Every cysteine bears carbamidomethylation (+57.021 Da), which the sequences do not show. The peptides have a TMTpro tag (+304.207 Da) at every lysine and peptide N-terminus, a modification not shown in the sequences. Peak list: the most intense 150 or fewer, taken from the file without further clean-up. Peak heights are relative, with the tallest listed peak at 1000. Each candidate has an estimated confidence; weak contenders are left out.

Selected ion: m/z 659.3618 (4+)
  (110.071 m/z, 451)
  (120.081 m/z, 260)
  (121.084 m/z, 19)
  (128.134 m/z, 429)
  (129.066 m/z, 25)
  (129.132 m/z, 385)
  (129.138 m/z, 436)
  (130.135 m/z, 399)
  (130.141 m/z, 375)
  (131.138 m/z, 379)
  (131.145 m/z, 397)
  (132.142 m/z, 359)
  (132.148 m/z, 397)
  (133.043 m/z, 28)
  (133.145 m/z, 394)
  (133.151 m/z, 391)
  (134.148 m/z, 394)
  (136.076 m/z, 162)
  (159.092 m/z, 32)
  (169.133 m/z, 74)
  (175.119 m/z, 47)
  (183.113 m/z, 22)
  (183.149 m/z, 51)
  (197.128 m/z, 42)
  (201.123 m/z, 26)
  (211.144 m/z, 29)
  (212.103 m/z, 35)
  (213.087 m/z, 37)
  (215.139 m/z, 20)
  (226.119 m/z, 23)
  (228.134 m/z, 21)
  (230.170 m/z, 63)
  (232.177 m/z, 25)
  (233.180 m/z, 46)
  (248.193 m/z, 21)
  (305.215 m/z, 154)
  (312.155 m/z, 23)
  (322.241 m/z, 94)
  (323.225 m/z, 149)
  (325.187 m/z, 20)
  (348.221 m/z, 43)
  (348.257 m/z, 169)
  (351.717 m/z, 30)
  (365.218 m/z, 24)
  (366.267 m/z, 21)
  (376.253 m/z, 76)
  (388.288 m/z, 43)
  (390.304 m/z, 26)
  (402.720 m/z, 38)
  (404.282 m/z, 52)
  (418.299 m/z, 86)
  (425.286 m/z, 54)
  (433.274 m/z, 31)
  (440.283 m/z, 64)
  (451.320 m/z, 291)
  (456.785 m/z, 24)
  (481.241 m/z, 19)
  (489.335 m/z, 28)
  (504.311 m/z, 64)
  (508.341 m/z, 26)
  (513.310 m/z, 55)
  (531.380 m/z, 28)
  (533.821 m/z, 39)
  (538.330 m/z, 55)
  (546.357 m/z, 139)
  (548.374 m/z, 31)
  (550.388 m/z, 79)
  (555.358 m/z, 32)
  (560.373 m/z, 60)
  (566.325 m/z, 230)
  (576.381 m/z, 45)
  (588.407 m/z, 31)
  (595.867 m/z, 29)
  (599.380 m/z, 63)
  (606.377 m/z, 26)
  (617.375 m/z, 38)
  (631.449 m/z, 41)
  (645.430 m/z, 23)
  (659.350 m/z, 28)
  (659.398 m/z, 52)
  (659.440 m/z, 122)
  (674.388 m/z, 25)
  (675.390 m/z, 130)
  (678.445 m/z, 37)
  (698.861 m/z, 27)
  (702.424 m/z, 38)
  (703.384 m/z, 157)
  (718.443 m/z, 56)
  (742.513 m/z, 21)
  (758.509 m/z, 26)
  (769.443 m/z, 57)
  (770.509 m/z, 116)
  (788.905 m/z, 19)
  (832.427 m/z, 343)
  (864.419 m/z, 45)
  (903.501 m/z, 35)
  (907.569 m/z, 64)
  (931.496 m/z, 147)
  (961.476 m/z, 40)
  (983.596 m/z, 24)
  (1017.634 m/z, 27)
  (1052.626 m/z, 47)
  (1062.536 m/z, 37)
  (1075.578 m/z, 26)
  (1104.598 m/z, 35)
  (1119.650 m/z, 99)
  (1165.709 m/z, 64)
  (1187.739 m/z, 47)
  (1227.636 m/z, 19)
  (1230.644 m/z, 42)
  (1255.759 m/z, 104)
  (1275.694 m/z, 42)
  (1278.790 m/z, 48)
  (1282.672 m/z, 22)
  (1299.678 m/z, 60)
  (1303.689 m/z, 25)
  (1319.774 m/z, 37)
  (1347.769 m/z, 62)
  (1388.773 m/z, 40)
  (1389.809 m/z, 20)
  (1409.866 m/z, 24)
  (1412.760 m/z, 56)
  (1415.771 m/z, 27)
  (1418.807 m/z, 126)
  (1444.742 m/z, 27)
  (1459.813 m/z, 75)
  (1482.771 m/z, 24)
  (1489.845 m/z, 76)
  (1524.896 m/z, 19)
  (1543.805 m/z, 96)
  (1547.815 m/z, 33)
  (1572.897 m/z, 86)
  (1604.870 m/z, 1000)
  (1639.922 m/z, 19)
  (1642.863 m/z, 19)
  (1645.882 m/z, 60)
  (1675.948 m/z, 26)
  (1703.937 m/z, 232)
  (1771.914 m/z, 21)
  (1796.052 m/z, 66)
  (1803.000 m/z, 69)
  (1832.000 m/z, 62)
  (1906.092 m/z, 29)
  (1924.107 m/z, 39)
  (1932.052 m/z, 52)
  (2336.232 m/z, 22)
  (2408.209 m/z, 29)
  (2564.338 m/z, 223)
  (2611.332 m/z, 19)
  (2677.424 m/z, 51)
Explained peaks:
451.320	y1 +K
550.388	y2 +V
1075.578	y6
1275.694	y8 +TV
1388.773	y9 +L
1459.813	y10 +A
1572.897	y11 +L
1703.937	y12 +M
1803.000	y13 +V
1932.052	y14 +E
566.325	b2 +NF
703.384	b3 +H
832.427	b4 +E
931.496	b5 +V
1062.536	b6 +M
538.330	a2
675.390	a3
903.501	a5
110.071	imm. H
120.081	imm. F
133.043	imm. C(cam)
305.215	tag ion
128.134	tag reporter
129.132	tag reporter
129.138	tag reporter
130.135	tag reporter
130.141	tag reporter
131.138	tag reporter
131.145	tag reporter
132.142	tag reporter
132.148	tag reporter
133.145	tag reporter
133.151	tag reporter
134.148	tag reporter
121.084	imm. F M+1
Best candidate: NFHEVMLALTVLETCVK plus a sodium ion in place of a proton (+21.982 Da), site not determined
Confidence: 90%
Competing matches: none
Source protein: Target of myb1 homolog (Chicken), isoform CRA_a (Tom1, A6JY95) | Location: 63-79 | Neutral mass: 2633.418 Da

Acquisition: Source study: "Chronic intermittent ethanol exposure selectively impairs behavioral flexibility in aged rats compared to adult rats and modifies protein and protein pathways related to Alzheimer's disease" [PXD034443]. The sample was sourced from Rattus norvegicus. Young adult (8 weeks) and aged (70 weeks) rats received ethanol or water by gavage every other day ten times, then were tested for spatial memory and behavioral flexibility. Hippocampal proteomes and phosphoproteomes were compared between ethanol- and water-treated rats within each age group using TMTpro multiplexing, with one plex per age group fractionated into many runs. Experimental condition: material: hippocampus; time: aged (70 weeks old at start); tmt mix: ethanol gavage and water gavage rats; fraction: 5. Protease for the digest: trypsin. The data come from Q Exactive HF.